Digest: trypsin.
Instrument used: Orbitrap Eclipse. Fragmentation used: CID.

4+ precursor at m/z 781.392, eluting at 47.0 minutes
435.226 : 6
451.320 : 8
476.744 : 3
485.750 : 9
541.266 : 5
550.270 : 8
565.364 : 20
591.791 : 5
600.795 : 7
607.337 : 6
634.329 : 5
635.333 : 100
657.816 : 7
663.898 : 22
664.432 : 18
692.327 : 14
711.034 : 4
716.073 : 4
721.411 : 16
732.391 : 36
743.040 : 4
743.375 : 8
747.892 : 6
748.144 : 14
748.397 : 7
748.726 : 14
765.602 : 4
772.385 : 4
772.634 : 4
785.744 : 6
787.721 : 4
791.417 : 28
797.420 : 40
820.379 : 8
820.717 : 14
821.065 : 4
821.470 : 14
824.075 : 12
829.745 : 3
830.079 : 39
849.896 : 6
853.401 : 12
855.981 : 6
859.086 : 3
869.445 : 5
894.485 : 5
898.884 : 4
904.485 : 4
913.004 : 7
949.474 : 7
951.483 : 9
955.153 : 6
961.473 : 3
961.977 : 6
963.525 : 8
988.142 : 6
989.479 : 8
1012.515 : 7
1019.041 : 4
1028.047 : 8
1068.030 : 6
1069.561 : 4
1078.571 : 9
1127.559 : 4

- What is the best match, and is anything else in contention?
  [TMTpro]-SNEPHTETNS[Phospho]SIDK[TMTpro]DDVNK[TMTpro]
Certainty: 95%

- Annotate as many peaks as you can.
    451.320 y1
  565.364 y2
  664.432 y3
  894.485 y5
  663.898 y6^2
  721.411 y7^2
  821.470 y9^2
  1012.515 y12^2
  1127.559 y14^2
  830.079 y16^3
  635.333 b3
  732.391 b4
  869.445 b5
  435.226 b5^2
  485.750 b6^2
  550.270 b7^2
  600.795 b8^2
  657.816 b9^2
  898.884 b13^2
  820.379 b16^3
  853.401 b17^3
  855.981 y10-H3PO4^2
  913.004 y11-H3PO4^2
  963.525 y12-H3PO4^2
  1028.047 y13-H3PO4^2
  1068.030 y13-H2O^2
  1078.571 y14-H3PO4^2
  476.744 b6-H2O^2
  541.266 b7-H2O^2
  591.791 b8-H2O^2
  692.327 b10-H3PO4^2
  849.896 b13-H3PO4^2
  607.337 a3
  820.717 b16^3 13C

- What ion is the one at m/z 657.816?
  The peak at m/z 657.816 comes from b9^2, that is, the first 9 residues (SNEPHTETN), charge 2+.

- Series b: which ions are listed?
  b3, b4, b5, b6, b7, b8, b9, b13, b16 and b17.